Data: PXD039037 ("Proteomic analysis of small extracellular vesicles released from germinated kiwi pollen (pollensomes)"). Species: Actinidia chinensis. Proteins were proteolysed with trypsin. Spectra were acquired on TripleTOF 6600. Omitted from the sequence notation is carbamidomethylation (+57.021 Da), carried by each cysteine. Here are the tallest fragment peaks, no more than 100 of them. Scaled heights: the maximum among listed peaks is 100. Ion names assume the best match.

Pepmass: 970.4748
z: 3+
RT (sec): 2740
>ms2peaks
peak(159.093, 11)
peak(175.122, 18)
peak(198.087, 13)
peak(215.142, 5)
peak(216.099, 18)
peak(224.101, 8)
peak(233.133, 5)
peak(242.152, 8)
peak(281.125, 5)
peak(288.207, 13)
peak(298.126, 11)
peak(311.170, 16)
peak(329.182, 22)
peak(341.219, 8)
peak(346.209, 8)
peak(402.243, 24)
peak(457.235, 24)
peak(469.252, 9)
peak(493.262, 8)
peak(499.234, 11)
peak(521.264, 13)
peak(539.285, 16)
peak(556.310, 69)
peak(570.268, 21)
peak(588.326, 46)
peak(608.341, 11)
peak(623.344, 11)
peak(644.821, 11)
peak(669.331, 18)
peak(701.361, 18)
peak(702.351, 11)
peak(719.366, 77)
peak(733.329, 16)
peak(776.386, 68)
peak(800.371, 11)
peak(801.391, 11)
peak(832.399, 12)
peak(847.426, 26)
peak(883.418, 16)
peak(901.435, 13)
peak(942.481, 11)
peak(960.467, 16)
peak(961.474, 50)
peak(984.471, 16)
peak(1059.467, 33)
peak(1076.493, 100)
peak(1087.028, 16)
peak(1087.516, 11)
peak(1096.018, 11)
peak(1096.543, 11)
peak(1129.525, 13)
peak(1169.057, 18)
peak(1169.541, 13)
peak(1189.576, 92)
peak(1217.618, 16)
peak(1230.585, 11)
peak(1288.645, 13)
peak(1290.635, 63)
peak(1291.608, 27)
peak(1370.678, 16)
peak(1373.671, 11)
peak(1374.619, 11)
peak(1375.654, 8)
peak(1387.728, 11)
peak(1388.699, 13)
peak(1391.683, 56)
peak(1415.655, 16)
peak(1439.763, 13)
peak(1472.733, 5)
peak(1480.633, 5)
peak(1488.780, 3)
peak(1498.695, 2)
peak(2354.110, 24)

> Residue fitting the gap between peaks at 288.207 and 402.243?
For a gap of 114.036, the match is asparagine (N), with residue mass 114.043.

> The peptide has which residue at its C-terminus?
Arginine, symbol R.

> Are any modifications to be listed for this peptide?
None to report.

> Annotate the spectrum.
y1: 175.122
y2: 288.207
y3: 402.243
y4: 588.326
y6: 776.386
y7: 847.426
y8: 961.474
y9: 1076.493
y10: 1189.576
y11: 1290.635
y12: 1391.683
y20^2: 1096.018
y21: 2354.110
b2: 216.099
b3: 329.182
b4: 457.235
b5: 556.310
b6: 719.366
b9: 960.467
b11: 1217.618
b12: 1288.645
y9-NH3: 1059.467
y12-H2O: 1373.671
y20-H2O^2: 1087.028
y20-NH3^2: 1087.516
y21-NH3^2: 1169.057
b2-H2O: 198.087
b3-H2O: 311.170
b5-NH3: 539.285
b6-H2O: 701.361
b6-NH3: 702.351
b9-H2O: 942.481
b10-NH3: 1129.525
b13-NH3: 1370.678
internal IQ: 242.152
internal IQV: 341.219
internal PGSWA: 499.234
internal PGSWAA: 570.268
immonium W: 159.093

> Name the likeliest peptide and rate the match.
NTIQVYPGSWAAVMTTLDNAGMWNLR - confident